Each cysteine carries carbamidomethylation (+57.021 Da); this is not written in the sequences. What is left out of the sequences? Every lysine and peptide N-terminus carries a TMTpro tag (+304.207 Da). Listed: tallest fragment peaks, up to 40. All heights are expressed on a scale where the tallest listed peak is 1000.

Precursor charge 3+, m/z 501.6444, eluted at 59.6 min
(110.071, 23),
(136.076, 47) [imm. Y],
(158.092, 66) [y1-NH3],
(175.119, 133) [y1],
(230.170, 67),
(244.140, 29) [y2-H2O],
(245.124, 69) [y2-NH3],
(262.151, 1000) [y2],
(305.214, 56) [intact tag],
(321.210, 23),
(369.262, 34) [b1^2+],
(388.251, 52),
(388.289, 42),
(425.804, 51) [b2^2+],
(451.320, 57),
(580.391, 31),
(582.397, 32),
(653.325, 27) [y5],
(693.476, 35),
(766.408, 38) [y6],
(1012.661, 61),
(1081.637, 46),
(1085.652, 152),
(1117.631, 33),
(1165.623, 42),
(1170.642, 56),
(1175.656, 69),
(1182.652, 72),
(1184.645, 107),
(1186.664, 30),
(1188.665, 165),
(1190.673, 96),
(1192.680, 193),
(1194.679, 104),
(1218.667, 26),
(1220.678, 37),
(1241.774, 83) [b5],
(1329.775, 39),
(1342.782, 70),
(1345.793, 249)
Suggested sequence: KLYIDSR [confident, 98%]
Modified residues: only the fixed ones
Molecular formula: C56[13C]14H117N13[15N]4O18
Intensity explained: 45%
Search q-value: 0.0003
Source protein: Vesicle-trafficking protein SEC22b (Sec22b, O08547)
Location: 124-130
Taxon: Mus musculus
Observed mass: 1501.911 Da

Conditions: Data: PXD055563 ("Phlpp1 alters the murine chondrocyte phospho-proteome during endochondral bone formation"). The biological source of the sample is Mus musculus. Recorded for this sample: material: chondrocytes; extract: total protein (unenriched); fraction: 04. Digested with trypsin. Instrument for these spectra: Orbitrap Fusion Lumos.